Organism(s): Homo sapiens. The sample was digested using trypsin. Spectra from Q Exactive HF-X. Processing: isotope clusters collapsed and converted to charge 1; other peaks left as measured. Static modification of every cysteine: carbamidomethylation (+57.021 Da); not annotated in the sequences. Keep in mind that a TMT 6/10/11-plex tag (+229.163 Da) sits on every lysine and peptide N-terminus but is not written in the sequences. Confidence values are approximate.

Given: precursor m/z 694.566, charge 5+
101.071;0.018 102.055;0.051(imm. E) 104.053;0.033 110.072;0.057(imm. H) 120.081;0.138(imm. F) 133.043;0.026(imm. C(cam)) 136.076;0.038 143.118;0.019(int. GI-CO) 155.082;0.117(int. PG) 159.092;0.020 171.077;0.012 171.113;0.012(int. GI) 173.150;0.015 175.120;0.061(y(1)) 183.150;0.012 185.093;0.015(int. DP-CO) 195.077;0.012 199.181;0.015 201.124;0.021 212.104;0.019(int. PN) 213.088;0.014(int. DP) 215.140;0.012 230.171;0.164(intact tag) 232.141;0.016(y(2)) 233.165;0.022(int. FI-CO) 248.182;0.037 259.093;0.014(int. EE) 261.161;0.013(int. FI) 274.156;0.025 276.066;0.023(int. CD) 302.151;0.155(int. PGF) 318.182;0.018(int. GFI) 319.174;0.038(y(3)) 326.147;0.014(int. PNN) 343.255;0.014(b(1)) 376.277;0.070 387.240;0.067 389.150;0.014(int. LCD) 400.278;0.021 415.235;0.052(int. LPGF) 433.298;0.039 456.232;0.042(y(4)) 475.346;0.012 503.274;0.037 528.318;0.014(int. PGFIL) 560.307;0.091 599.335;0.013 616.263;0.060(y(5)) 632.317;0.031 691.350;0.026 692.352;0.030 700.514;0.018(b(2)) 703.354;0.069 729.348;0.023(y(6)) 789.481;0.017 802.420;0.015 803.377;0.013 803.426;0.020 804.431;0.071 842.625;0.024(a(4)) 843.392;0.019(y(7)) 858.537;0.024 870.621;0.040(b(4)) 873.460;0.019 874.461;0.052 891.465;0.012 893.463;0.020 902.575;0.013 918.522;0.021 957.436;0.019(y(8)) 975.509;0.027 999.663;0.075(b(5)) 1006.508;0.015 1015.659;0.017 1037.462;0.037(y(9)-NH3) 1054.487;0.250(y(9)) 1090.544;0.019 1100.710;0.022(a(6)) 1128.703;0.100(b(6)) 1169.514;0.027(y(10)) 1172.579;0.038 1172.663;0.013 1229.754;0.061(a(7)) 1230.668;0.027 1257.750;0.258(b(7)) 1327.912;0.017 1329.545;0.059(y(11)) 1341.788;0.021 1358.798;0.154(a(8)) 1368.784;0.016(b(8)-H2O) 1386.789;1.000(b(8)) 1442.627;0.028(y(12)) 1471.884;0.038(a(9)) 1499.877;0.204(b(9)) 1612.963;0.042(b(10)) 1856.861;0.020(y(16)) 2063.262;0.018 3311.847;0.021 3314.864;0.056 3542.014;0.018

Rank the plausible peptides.
LKGIEEEEILPGFILCDPNNLCHSGR
Confidence: very high, 99%

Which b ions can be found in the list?
b1, b2, b4, b5, b6, b7, b8, b9 and b10.

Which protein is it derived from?
Eukaryotic peptide chain release factor GTP-binding subunit ERF3A (GSPT1, P15170), residues 366 to 391.

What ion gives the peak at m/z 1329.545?
The identity of the m/z 1329.545 peak is y(11): the last 11 residues (CDPNNLCHSGR), charge 1+.